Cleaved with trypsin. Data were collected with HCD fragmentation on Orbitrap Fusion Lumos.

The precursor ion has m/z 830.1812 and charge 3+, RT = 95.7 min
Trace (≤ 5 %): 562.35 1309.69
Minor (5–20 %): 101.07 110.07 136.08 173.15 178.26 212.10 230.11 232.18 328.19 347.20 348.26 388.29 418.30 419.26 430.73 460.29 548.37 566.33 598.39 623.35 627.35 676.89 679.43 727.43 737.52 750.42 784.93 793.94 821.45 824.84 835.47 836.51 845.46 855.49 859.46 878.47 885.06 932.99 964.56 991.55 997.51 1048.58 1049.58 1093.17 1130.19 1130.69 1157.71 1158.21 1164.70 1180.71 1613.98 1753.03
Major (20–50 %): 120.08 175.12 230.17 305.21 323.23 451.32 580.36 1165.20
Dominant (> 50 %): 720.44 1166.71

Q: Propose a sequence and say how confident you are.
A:
  [+304.2071]-K[+304.2071]IEEIK[+304.2071]DFLLTAR	almost certain, 99%

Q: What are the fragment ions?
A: y1 175.12 | y3 347.20 | y4 460.29 | y6 720.44 | y7 835.47 | b1 737.52 | b7++ 885.06 | b12++ 1157.71 | F immonium 120.08 | whole tag 305.21 | b12++ isotope 1158.21

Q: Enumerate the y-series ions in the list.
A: y1, y3, y4, y6 and y7.

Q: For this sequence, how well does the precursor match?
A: Since the calculated m/z is 830.1822, the error works out to -1.1 ppm.

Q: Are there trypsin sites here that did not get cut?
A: The enzyme failed to cut after K1 and K6, giving a count of 2.